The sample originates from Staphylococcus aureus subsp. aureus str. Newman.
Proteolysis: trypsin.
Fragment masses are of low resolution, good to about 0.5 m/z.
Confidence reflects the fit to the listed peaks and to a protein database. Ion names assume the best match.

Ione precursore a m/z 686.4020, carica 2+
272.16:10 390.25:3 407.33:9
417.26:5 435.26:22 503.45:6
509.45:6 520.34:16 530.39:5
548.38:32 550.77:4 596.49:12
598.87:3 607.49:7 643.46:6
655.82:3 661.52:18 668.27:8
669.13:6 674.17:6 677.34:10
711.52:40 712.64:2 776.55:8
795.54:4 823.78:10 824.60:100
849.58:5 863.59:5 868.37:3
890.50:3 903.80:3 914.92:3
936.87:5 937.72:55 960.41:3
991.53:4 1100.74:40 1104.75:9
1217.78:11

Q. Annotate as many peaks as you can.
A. 509.45 = y4, 596.49 = y5 +S, 711.52 = y6 +D, 824.60 = y7 +I, 937.72 = y8 +I, 1100.74 = y9 +Y, 607.49 = y10 2+ +L, 272.16 = b3 +TGL, 435.26 = b4 +Y, 548.38 = b5 +I, 661.52 = b6 +I, 776.55 = b7 +D, 863.59 = b8 +S, 991.53 = b9 +Q, 1104.75 = b10 +L, 1217.78 = b11 +L, 417.26 = b4-H2O, 530.39 = b5-H2O, 643.46 = b6-H2O, 407.33 = a4, 520.34 = a5, 677.34 = precursor-H2O 2+, 712.64 = y6 isotope

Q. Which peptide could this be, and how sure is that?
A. TGLYIIDSQLLK[+8.0142]
Probability: 99%